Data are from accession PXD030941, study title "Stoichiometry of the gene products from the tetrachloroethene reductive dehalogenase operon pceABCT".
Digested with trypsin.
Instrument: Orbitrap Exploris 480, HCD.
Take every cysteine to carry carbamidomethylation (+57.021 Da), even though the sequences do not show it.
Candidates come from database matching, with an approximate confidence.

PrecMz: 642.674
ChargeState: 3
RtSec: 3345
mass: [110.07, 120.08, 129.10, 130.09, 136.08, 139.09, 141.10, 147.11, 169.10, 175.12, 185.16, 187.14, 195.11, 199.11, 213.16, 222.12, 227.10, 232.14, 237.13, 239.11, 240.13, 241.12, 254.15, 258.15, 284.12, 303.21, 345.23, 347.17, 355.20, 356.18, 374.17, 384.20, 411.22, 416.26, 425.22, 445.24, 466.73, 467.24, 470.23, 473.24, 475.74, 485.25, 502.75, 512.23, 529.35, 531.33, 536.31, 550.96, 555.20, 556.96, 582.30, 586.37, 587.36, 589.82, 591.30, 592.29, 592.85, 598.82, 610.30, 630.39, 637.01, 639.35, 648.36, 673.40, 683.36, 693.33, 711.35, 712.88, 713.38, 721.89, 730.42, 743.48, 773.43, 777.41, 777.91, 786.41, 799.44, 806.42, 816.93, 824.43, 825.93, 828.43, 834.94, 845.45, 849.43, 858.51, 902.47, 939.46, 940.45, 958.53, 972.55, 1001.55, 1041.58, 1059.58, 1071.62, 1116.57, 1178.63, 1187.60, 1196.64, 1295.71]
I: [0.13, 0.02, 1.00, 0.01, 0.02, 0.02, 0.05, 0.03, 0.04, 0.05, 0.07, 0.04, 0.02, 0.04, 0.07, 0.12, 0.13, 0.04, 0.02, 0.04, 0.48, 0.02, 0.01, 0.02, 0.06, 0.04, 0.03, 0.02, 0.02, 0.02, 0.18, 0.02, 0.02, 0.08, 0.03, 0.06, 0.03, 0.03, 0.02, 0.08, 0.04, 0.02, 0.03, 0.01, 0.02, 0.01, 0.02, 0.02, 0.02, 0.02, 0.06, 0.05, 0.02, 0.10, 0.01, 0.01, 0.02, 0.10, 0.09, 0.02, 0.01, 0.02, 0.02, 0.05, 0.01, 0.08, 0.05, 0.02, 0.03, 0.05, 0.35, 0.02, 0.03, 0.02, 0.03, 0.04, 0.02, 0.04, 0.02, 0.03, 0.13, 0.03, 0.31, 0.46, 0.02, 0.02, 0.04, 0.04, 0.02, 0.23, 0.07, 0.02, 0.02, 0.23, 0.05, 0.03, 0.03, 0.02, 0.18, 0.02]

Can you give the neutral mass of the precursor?
The neutral mass is 1925.000 Da, from (m/z − 1.00728) × 3.

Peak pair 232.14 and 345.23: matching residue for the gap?
Observed 113.09, residue mass 113.08, matched to leucine or isoleucine (L/I).

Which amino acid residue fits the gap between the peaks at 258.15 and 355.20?
A gap of 97.05 fits proline (P), residue mass 97.05.

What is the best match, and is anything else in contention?
EKPEFVHTLN[+0.9840]GSGLAIGR - 99%

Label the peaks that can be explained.
y1 175.12
y2 232.14
y3 345.23
y4 416.26
y5 529.35
y6 586.37
y7 673.40
y8 730.42
y9 845.45
y10 958.53
y11 1059.58
y12 1196.64
y12^2 598.82
y13 1295.71
y13^2 648.36
y14^2 721.89
y15^2 786.41
y16^2 834.94
y16^3 556.96
b2 258.15
b3 355.20
y9-NH3 828.43
y11-H2O 1041.58
y12-H2O 1178.63
y12-H2O^2 589.82
y13-H2O^2 639.35
y14-H2O^2 712.88
y15-H2O^2 777.41
y16-H2O^2 825.93
b2-H2O 240.13
b2-NH3 241.12
b3-H2O^2 169.10
b7-H2O 849.43
b7-H2O^2 425.22
b8-H2O^2 475.74
precursor-NH3^3 637.01
int. PE-CO 199.11
int. PE 227.10
int. VH 237.13
int. HT 239.11
int. PEF 374.17
int. FVH 384.20
int. PEFV 473.24
int. FVHT 485.25
int. PEFVH 610.30
int. PEFVHT 711.35
imm(H) 110.07
imm(F) 120.08
y14-H2O^2+i 713.38
y15-H2O^2+i 777.91